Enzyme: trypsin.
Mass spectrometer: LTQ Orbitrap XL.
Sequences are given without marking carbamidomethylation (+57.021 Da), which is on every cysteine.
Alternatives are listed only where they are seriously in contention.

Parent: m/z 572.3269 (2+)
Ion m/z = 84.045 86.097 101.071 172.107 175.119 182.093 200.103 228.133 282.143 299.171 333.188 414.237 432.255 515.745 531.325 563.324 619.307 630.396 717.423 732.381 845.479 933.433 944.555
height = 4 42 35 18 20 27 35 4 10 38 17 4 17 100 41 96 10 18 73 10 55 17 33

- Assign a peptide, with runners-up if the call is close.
  - QAVQSVVVSAR: 0.99

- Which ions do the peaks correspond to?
  175.119 = y1; 333.188 = y3; 432.255 = y4; 531.325 = y5; 630.396 = y6; 717.423 = y7; 845.479 = y8; 944.555 = y9; 200.103 = b2; 299.171 = b3; 414.237 = y8-H2O²⁺; 182.093 = b2-H2O; 282.143 = b3-NH3; 101.071 = a1; 172.107 = a2; 563.324 = p-H2O²⁺; 228.133 = internal-VQ; 84.045 = imm(Q-NH3)

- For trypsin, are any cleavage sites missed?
  No site was missed.

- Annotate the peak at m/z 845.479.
  The annotation at m/z 845.479 is y8, which stands for the last 8 residues (QSVVVSAR), charge 1+.

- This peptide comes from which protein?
  SPOR domain-containing protein (PP_5077, Q88CV3), residues 77 to 87.